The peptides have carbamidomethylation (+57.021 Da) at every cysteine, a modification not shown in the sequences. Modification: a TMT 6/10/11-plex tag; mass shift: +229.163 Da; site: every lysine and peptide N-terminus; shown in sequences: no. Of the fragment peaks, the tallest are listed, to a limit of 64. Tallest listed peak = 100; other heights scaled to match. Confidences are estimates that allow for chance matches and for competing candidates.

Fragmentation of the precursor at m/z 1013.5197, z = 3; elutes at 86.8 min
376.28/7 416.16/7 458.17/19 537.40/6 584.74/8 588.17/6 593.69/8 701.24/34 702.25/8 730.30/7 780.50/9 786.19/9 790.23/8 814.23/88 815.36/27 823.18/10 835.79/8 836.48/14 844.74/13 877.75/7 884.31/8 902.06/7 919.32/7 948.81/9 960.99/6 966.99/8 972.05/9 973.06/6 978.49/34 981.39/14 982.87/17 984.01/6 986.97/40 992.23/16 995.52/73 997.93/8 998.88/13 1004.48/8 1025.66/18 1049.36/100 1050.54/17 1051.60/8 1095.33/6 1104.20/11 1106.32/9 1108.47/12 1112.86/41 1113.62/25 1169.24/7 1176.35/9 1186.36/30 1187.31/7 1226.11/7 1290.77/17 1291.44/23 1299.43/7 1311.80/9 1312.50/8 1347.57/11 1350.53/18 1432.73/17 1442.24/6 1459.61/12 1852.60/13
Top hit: ADATLIPNPLDQTCIHPESYDIAVR
Reliability: almost certain, 99%
PTMs: only the fixed ones | Explained intensity: 68% | Bond coverage: 14 of 24 | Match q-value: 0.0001 | Organism: Mus musculus | Residues the ladder does not order: A1-D2, A3-T4, P7-N8, P9-D11, Q12-T13, P17-E18, S19-D21, A23-V24
Ion assignments: y4 = 458.17 | y7 = 823.18 | y9 = 1049.36 | y10 = 1186.36 | y10 2+ = 593.69 | y11 = 1299.43 | y12 = 1459.61 | y12 2+ = 730.30 | y14 2+ = 844.74 | y19 2+ = 1112.86 | y21 2+ = 1226.11 | y23 2+ = 1311.80 | b2 = 416.16 | b4 = 588.17 | b5 = 701.24 | b6 = 814.23 | b8 = 1025.66 | b11 = 1350.53 | b13 2+ = 790.23 | b15 = 1852.60 | b16 2+ = 995.52 | b18 2+ = 1108.47 | b21 2+ = 1291.44 | b22 2+ = 1347.57 | b24 2+ = 1432.73 | y14-H2O 2+ = 835.79 | b16-NH3 2+ or b16-H2O 2+ = 986.97 | y17-NH3 2+ or y17-H2O 2+ = 998.88 | b5 isotope = 702.25 | b6 isotope = 815.36 | y9 isotope = 1050.54 | y10 isotope = 1187.31

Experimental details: The sample comes from Mus musculus. Peptides were generated by digestion with trypsin. Fragmentation used: CID. Expect fragment mass errors of up to 0.5 m/z.